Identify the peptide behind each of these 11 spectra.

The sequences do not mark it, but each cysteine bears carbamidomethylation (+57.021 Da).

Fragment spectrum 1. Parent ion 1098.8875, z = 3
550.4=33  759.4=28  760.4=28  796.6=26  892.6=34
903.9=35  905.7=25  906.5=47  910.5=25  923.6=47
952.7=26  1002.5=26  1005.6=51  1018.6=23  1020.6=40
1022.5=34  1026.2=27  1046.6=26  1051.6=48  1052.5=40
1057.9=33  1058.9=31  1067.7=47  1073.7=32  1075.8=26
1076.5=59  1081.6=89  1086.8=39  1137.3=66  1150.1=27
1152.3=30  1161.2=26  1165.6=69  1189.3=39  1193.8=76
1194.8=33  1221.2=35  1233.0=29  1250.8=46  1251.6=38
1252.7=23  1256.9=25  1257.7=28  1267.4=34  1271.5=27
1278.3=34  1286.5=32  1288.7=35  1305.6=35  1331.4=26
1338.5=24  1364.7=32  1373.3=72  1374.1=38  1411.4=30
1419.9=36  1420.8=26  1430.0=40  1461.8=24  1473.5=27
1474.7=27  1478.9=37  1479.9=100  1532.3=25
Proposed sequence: TINEPVAALLAYDLGQMDNTLQCNVLVYR
ID confidence: 90%
Precursor mass error: -0.5 ppm
Cleavages seen: 8 of 28
Species: Magallana gigas
Precursor neutral mass: 3293.641 Da
Identified fragments: 550.4 [y4], 923.6 [y7], 1051.6 [y8], 1137.3 [y19++], 1193.8 [y20++], 796.6 [b8], 1022.5 [b10], 1256.9 [b12], 1373.3 [b25++], 1430.0 [b26++], 1257.7 [b23-H2O++], 1052.5 [y8 isotope]

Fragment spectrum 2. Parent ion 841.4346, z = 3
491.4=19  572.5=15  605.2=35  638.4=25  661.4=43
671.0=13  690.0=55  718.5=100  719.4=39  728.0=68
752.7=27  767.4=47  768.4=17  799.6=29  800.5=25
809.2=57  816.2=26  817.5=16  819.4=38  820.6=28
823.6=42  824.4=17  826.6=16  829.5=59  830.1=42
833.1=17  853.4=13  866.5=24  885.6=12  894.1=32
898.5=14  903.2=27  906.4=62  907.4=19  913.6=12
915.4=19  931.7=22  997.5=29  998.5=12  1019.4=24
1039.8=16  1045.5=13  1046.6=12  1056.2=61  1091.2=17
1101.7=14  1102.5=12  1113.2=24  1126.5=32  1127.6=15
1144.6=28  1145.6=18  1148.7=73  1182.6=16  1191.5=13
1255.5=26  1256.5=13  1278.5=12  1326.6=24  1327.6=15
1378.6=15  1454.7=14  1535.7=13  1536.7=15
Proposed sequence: DGKPFTLGSQLPVYISTGPNESSK
ID confidence: 90%
Precursor mass error: +4.7 ppm
Cleavages seen: 8 of 23
Species: Magallana gigas
Precursor neutral mass: 2521.282 Da
Identified fragments: 661.4 [y6], 718.5 [y7], 819.4 [y8], 906.4 [y9], 1019.4 [y10], 1182.6 [y11], 1378.6 [y13], 690.0 [y13++], 1144.6 [b11], 671.0 [b13++], 752.7 [b14++], 809.2 [b15++], 903.2 [b17++], 931.7 [b18++], 1101.7 [b21++], 1126.5 [b11-H2O], 894.1 [b17-H2O++], 719.4 [y7 isotope], 907.4 [y9 isotope], 1145.6 [b11 isotope]

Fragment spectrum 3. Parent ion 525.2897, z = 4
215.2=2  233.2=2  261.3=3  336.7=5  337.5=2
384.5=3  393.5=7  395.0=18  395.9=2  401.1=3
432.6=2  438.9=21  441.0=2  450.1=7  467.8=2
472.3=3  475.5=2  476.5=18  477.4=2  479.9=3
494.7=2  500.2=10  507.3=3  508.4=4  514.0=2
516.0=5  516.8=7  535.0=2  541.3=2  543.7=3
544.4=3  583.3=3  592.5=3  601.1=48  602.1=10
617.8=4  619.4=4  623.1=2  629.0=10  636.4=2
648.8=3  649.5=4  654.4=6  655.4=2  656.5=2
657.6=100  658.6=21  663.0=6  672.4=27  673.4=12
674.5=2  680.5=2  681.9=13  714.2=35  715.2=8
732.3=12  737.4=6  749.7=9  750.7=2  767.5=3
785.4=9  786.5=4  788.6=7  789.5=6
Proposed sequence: ITAADEAIINQQLEELKAK
ID confidence: 90%
Precursor mass error: -1.0 ppm
Cleavages seen: 5 of 18
Precursor neutral mass: 2097.130 Da
Identified fragments: 657.6 [y11++], 438.9 [y11+++], 714.2 [y12++], 476.5 [y12+++], 749.7 [y13++], 500.2 [y13+++], 629.0 [y17+++], 215.2 [b2], 472.3 [b5], 672.4 [b7], 785.4 [b8], 583.3 [b6-H2O], 601.1 [y10++ or b6], 673.4 [b7 isotope], 786.5 [b8 isotope]

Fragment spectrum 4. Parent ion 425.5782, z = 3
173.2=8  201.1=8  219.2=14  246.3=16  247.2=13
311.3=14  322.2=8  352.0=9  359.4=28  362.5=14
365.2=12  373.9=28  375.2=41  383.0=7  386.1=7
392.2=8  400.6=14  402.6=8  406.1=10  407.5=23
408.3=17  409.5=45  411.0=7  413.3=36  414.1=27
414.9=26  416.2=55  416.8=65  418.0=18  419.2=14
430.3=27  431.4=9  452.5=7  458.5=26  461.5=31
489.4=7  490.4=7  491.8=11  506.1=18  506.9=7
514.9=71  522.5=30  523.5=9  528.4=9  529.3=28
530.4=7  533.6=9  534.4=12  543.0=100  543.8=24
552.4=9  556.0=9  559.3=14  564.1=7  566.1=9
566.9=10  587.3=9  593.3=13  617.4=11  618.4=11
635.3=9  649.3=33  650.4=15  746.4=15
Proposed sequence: FVKQDQVAIAR
ID confidence: 99%
Precursor mass error: -1.2 ppm
Cleavages seen: 6 of 10
Precursor neutral mass: 1273.713 Da
Identified fragments: 246.3 [y2], 359.4 [y3], 430.3 [y4], 529.3 [y5], 514.9 [y9++], 375.2 [b3], 746.4 [b6], 373.9 [b6++], 219.2 [a2], 431.4 [y4 isotope], 530.4 [y5 isotope]

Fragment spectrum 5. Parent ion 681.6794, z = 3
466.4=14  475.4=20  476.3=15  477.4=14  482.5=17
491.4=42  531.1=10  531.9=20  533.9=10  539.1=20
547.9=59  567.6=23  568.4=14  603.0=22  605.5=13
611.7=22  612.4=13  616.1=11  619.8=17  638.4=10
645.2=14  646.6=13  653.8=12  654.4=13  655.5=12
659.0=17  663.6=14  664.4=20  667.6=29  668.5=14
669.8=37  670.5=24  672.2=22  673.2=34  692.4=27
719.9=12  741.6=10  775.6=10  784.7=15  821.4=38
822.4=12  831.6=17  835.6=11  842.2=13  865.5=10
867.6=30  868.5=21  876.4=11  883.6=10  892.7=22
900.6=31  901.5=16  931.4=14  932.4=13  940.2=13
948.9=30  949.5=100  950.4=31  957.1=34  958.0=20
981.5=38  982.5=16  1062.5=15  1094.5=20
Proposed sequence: TAHLTTENLIQESETDIK
ID confidence: 99%
Precursor mass error: -0.2 ppm
Cleavages seen: 8 of 17
Precursor neutral mass: 2042.016 Da
Identified fragments: 476.3 [y4], 605.5 [y5], 692.4 [y6], 821.4 [y7], 949.5 [y8], 1062.5 [y9], 531.9 [y9++], 867.6 [y15++], 981.5 [b9], 491.4 [b9++], 1094.5 [b10], 547.9 [b10++], 719.9 [b13++], 784.7 [b14++], 892.7 [b16++], 931.4 [y8-H2O], 822.4 [y7 isotope], 950.4 [y8 isotope], 982.5 [b9 isotope]

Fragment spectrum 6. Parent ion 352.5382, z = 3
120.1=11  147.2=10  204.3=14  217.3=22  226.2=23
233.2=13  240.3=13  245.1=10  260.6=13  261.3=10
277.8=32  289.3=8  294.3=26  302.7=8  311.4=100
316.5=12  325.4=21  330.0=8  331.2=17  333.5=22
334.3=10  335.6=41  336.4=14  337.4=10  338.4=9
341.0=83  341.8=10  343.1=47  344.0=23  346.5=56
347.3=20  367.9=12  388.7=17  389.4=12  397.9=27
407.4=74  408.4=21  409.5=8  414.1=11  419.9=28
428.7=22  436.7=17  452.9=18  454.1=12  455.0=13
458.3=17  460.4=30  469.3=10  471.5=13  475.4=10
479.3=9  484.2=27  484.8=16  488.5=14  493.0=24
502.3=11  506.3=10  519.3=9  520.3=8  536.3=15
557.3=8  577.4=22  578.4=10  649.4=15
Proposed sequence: AQHAAGILFK
ID confidence: 99%
Precursor mass error: +0.4 ppm
Cleavages seen: 6 of 9
Precursor neutral mass: 1054.593 Da
Identified fragments: 147.2 [y1], 294.3 [y2], 407.4 [y3], 577.4 [y5], 289.3 [y5++], 493.0 [y9++], 479.3 [b5], 240.3 [b5++], 536.3 [b6], 649.4 [b7], 120.1 [immonium F], 578.4 [y5 isotope]

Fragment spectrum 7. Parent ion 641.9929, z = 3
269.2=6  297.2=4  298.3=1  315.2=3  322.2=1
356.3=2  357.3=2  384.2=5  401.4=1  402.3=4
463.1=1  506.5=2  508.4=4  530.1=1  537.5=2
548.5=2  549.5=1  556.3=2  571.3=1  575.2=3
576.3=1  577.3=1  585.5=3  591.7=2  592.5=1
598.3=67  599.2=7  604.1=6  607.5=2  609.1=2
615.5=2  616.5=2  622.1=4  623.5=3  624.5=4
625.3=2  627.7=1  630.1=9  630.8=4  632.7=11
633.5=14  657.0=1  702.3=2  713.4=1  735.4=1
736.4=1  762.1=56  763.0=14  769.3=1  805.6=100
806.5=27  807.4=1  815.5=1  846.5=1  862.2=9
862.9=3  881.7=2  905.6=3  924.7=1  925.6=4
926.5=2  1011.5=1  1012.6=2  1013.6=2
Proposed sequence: GGSISPLDTSYEKDVSLR
ID confidence: 99%
Precursor mass error: -0.9 ppm
Cleavages seen: 4 of 17
Species: Magallana gigas
Precursor neutral mass: 1922.957 Da
Identified fragments: 762.1 [y13++], 805.6 [y14++], 862.2 [y15++], 905.6 [y16++], 315.2 [b4], 402.3 [b5], 598.3 [y16-H2O+++], 297.2 [b4-H2O], 384.2 [b5-H2O]

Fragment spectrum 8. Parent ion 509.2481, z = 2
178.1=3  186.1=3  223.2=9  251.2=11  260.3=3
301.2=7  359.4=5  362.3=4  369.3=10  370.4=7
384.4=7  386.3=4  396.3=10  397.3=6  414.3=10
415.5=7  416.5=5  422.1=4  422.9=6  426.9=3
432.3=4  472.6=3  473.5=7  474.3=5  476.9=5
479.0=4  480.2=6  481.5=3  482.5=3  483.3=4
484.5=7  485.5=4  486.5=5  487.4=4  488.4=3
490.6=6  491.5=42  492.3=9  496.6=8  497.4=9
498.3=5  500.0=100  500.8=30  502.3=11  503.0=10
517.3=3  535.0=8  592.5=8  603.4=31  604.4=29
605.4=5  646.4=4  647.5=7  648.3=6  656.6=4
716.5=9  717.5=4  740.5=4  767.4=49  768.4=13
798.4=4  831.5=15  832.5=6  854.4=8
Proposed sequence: YSYIEASGK
ID confidence: 99%
Precursor mass error: +0.2 ppm
Cleavages seen: 5 of 8
Precursor neutral mass: 1016.482 Da
Identified fragments: 362.3 [y4], 491.5 [y5], 604.4 [y6], 767.4 [y7], 854.4 [y8], 251.2 [b2], 414.3 [b3], 396.3 [b3-H2O], 223.2 [a2], 386.3 [a3], 500.0 [prec-H2O++], 492.3 [y5 isotope], 605.4 [y6 isotope], 768.4 [y7 isotope]

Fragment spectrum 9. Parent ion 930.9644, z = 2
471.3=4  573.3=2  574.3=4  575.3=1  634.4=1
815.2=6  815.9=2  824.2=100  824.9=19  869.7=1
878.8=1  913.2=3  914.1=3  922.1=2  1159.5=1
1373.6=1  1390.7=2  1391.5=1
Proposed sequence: TIPQTNCIGNQYPINK
ID confidence: 90%
Precursor mass error: -3.1 ppm
Cleavages seen: 3 of 15
Precursor neutral mass: 1859.914 Da
Identified fragments: 471.3 [y4], 634.4 [y5], 824.2 [y14++], 1390.7 [b12], 1373.6 [b12-NH3], 922.1 [prec-H2O++], 1391.5 [b12 isotope]

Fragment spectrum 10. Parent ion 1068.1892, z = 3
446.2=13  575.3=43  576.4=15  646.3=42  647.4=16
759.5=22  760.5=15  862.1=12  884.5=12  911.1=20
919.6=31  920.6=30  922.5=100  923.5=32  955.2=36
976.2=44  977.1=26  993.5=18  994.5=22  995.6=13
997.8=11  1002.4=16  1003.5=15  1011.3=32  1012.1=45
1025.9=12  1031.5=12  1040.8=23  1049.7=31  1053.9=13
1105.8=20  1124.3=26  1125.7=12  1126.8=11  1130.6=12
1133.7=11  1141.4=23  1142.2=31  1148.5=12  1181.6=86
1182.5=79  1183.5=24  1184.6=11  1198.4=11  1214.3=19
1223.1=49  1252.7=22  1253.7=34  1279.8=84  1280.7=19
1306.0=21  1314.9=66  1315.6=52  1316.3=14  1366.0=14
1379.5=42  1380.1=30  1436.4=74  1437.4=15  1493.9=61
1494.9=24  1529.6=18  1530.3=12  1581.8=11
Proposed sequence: VLTEAGTKEDEYMIGEAIAGMAYLAELDAK
ID confidence: 90%
Precursor mass error: -0.1 ppm
Cleavages seen: 9 of 29
Species: Magallana gigas
Precursor neutral mass: 3201.546 Da
Identified fragments: 446.2 [y4], 575.3 [y5], 646.3 [y6], 759.5 [y7], 922.5 [y8], 993.5 [y9], 1181.6 [y11], 1252.7 [y12], 919.6 [b17++], 976.2 [b18++], 1011.3 [b19++], 1105.8 [b21++], 1141.4 [b22++], 1223.1 [b23++], 1314.9 [b25++], 1379.5 [b26++], 1002.4 [b19-H2O++], 1031.5 [b20-NH3++ or b20-H2O++], 576.4 [y5 isotope], 647.4 [y6 isotope], 923.5 [y8 isotope], 1182.5 [y11 isotope]

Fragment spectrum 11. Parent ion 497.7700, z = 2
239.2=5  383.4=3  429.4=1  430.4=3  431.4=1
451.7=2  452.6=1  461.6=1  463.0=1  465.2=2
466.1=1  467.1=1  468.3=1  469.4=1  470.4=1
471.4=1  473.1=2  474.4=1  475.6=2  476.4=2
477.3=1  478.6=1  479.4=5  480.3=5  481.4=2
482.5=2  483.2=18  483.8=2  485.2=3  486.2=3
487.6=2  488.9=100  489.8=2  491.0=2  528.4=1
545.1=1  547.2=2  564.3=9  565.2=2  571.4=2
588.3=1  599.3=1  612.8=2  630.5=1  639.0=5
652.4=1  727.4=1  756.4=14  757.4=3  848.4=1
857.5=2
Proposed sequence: HTPNDVLAK
ID confidence: 99%
Precursor mass error: +1.1 ppm
Cleavages seen: 3 of 8
Precursor neutral mass: 993.525 Da
Identified fragments: 430.4 [y4], 756.4 [y7], 857.5 [y8], 239.2 [b2], 565.2 [b5], 488.9 [prec-H2O++], 431.4 [y4 isotope], 757.4 [y7 isotope]

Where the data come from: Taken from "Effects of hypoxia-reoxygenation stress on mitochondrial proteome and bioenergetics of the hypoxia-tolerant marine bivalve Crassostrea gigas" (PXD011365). Species of origin: Magallana gigas. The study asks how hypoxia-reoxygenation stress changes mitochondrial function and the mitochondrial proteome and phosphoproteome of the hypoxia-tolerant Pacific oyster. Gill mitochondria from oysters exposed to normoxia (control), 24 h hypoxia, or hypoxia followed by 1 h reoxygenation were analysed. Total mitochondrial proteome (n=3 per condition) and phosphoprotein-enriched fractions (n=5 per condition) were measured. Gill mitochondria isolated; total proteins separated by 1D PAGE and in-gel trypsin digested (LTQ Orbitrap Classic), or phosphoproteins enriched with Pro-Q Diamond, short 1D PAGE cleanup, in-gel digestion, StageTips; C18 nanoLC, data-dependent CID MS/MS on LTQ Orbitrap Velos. Recorded for this sample: material: gill mitochondria; extract: phosphoprotein-enriched mitochondrial proteins. The sample was digested using trypsin. Low-resolution MS/MS; allow 0.5 m/z on fragment masses.